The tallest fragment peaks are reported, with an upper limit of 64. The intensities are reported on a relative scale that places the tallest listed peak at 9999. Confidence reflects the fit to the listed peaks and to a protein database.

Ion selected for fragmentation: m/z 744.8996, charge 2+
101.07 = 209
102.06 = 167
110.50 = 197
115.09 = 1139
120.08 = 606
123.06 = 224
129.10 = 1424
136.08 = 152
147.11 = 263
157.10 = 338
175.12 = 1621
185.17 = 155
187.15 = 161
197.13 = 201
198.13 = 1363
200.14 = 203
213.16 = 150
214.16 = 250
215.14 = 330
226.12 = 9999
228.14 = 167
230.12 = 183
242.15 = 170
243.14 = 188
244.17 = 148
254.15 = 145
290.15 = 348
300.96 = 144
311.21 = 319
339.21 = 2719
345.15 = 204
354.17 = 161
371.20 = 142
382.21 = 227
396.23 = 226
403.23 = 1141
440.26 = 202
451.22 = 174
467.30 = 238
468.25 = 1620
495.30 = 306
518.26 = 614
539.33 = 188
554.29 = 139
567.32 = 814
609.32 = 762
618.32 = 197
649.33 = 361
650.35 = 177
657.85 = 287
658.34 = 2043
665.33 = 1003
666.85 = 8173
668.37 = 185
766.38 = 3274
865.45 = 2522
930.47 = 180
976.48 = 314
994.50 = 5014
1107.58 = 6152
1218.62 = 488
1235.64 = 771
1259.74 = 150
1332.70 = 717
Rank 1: GVPQIEVTFDIDR
Conf.: very strong, 99%
Formula: C66H105N17O22
Calculated mass: 1487.7620 Da
Mass error: +15.2 ppm
Explained intensity: 90%
Fragment matches: 175.12 = y1; 290.15 = y2; 403.23 = y3; 518.26 = y4; 665.33 = y5; 766.38 = y6; 865.45 = y7; 994.50 = y8; 1107.58 = y9; 554.29 = y9++; 1235.64 = y10; 618.32 = y10++; 1332.70 = y11; 666.85 = y11++; 157.10 = b2; 254.15 = b3; 382.21 = b4; 495.30 = b5; 976.48 = y8-H2O; 1218.62 = y10-NH3; 609.32 = y10-H2O++; 657.85 = y11-H2O++; 658.34 = y11-NH3++; 129.10 = a2; 467.30 = a5; 197.13 = internal VP; 198.13 = internal PQ-CO; 214.16 = internal QI-CO; 226.12 = internal PQ; 242.15 = internal QI; 339.21 = internal PQI; 371.20 = internal QIE; 468.25 = internal PQIE; 567.32 = internal PQIEV; 668.37 = internal PQIEVT; 101.07 = immonium Q; 102.06 = immonium E; 120.08 = immonium F

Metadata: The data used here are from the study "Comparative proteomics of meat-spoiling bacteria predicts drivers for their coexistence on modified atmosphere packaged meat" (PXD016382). The sample: material: bacterial cells; medium: meat simulation medium; time: exponential growth phase. Digest: trypsin. Setup: Q Exactive HF-X, HCD.